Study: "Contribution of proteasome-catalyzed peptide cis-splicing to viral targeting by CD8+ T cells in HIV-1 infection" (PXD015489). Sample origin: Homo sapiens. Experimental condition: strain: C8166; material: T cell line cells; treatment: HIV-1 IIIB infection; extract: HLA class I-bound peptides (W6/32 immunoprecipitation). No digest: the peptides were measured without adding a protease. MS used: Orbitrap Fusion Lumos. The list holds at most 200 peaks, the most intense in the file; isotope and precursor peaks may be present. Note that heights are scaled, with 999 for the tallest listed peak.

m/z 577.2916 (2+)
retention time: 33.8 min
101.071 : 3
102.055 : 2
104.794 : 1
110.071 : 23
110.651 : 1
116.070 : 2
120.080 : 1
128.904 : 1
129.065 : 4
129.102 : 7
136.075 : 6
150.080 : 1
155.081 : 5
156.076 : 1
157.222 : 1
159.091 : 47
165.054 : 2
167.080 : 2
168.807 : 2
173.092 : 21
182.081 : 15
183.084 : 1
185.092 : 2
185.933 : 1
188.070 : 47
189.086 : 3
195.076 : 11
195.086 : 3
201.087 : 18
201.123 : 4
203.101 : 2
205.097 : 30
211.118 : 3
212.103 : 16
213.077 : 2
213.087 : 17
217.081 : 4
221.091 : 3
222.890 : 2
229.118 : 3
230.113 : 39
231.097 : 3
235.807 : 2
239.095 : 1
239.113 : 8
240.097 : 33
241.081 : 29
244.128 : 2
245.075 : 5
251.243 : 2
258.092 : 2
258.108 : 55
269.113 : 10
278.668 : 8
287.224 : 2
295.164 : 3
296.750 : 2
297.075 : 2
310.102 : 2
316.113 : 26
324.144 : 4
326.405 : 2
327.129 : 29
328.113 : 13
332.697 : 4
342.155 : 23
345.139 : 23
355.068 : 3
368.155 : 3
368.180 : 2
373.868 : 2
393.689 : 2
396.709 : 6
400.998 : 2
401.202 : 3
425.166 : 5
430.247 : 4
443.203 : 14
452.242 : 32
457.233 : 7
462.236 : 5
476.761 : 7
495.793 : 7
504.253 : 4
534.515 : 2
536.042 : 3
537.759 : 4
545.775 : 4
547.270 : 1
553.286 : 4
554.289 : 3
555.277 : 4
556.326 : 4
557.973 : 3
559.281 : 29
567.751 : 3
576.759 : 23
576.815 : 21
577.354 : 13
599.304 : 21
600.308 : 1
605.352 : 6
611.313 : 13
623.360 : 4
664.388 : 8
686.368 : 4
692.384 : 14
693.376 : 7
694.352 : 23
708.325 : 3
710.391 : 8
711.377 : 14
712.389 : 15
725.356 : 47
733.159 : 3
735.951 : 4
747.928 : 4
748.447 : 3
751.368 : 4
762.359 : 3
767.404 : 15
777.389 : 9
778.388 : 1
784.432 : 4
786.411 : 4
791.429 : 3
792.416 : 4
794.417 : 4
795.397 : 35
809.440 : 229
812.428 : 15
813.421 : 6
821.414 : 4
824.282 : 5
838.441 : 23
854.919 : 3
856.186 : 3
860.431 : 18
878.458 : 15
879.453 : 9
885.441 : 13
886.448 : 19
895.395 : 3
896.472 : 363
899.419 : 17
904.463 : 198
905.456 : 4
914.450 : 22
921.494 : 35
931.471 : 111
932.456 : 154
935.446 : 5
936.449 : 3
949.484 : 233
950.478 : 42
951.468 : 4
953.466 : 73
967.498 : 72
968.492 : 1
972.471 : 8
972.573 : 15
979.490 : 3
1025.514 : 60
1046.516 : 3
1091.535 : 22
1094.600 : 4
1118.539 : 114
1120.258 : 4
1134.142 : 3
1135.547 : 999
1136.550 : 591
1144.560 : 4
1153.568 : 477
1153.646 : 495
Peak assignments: 205.10 (y1 +W), 342.16 (y2 +H), 443.20 (y3 +T), 599.30 (y4 +R), 712.39 (y5 +L), 809.44 (y6 +P), 896.47 (y7 +S), 1025.51 (y8 +E), 258.11 (b2 +QE), 345.14 (b3 +S), 555.28 (b5 +PL), 711.38 (b6 +R), 812.43 (b7 +T), 949.48 (b8 +H), 324.14 (y2-H2O), 791.43 (y6-H2O), 792.42 (y6-NH3), 396.71 (y6-NH3^2), 878.46 (y7-H2O), 504.25 (y8-H2O^2), 240.10 (b2-H2O), 241.08 (b2-NH3), 327.13 (b3-H2O), 328.11 (b3-NH3), 425.17 (b4-NH3), 694.35 (b6-NH3), 794.42 (b7-H2O), 795.40 (b7-NH3), 931.47 (b8-H2O), 932.46 (b8-NH3), 101.07 (a1), 230.11 (a2), 784.43 (a7), 921.49 (a8), 1153.57 (prec), 605.35 (int. PLRTH), 102.06 (Imm-E), 110.07 (Imm-H), 159.09 (Imm-W), 600.31 (y4 M+1), 879.45 (y7-H2O M+1)
Candidates:
1. QESPLRTHW, probability 99%
Mods: none
Calculated monoisotopic mass: 1152.5676 Da
Error: +0.9 ppm
Share of listed intensity explained: 39%
Cleavages seen: 8 of 8
From protein: Zinc finger protein 776 (ZNF776, Q68DI1)
Position in protein: 73-81
Precursor neutral mass: 1152.569 Da
Another precursor seems to contribute: AEDLNSRVSY, 2+, precursor 577.28. Ions: 182.08 (y1), 201.09 (b2), 269.11 (y2), 316.11 (b3), 368.18 (y3), 611.31 (y5), 725.36 (y6), 838.44 (y7), 885.44 (b8), 953.47 (y8), 972.47 (b9)